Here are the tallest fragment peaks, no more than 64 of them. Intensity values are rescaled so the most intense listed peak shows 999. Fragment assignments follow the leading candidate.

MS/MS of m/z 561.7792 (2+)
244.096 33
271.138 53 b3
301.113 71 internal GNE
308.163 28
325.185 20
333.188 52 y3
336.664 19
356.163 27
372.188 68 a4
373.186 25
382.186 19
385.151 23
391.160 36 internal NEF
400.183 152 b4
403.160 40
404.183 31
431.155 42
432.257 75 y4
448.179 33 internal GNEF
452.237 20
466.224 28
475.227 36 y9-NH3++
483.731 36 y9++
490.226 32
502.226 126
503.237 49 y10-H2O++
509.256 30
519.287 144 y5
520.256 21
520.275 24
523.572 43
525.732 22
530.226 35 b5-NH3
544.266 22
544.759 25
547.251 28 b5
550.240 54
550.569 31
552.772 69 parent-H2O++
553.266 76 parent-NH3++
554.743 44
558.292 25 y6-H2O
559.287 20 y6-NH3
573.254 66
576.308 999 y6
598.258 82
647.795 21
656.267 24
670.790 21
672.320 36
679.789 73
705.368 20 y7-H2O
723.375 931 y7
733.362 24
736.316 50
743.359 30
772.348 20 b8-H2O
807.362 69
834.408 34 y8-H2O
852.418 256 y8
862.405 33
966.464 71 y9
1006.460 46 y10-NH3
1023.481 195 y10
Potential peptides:
* VGNEFGSVTGR (very high)
Modifications: none
Calculated monoisotopic mass: 1121.5465 Da
Share of listed intensity explained: 73%
Bonds covered: 8 of 10

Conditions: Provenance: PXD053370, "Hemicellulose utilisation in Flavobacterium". The sample is from Flavobacterium sp. F52. Whole-cell proteomics of Flavobacterium strains grown on xyloglucan versus glucose as sole carbon source to identify the machinery for xyloglucan utilisation. Triplicate cultures were compared by label-free quantification, revealing an induced polysaccharide utilisation locus (XyGUL). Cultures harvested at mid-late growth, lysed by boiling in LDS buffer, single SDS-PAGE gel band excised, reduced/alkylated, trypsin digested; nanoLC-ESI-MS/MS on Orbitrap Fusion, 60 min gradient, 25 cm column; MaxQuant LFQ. The peptides result from digestion with trypsin. Source instrument: Orbitrap Fusion.